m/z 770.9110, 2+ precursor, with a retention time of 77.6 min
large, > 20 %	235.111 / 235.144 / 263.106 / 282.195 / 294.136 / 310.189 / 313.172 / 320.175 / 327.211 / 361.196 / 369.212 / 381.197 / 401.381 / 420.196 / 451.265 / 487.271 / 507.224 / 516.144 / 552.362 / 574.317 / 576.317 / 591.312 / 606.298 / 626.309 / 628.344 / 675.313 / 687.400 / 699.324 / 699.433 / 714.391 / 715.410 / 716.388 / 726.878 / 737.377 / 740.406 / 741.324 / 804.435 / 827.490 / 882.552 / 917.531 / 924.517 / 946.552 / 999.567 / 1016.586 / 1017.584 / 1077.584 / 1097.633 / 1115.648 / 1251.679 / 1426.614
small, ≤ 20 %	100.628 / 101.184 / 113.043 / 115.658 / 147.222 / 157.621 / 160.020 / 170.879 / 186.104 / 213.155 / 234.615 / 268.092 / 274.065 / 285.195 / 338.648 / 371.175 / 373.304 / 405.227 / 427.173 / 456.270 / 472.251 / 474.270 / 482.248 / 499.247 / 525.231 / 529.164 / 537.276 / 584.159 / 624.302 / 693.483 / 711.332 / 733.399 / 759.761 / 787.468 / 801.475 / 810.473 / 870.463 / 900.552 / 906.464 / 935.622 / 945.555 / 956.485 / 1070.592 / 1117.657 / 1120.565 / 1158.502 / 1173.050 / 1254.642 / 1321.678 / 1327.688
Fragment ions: 235.111 = a2; 263.106 = b2; 327.211 = LGR internal; 507.224 = b4-H2O; 525.231 = b4; 591.312 = y6; 606.298 = b5-H2O; 624.302 = b5; 737.377 = b6; 804.435 = y8; 917.531 = y9; 999.567 = y10-NH3; 1016.586 = y10; 1017.584 = y10 iso1; 1097.633 = y11-H2O; 1115.648 = y11; 1321.678 = b12-NH3
Peptide call: DFYVVLGRPGFSIA (confidence 90%)
Modifications: none; Chemical formula: C74H109N17O19; Calculated monoisotopic mass: 1539.8086 Da; Precursor mass error: -0.7 ppm; Matched intensity: 26%; Cleavages seen: 6 of 13; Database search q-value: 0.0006; Measured neutral mass: 1539.807 Da; Order taken from the database: D1-F2, G7-R8, P9-A14

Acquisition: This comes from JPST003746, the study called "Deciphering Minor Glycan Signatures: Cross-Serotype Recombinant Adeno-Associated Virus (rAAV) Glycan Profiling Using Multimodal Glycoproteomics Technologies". Sample details: organism: adeno-associated virus (recombinant vector); strain: AAV serotype 5; material: purified recombinant AAV vector preparation. Digestion: Asp-N. MS used: timsTOF fleX MALDI-2.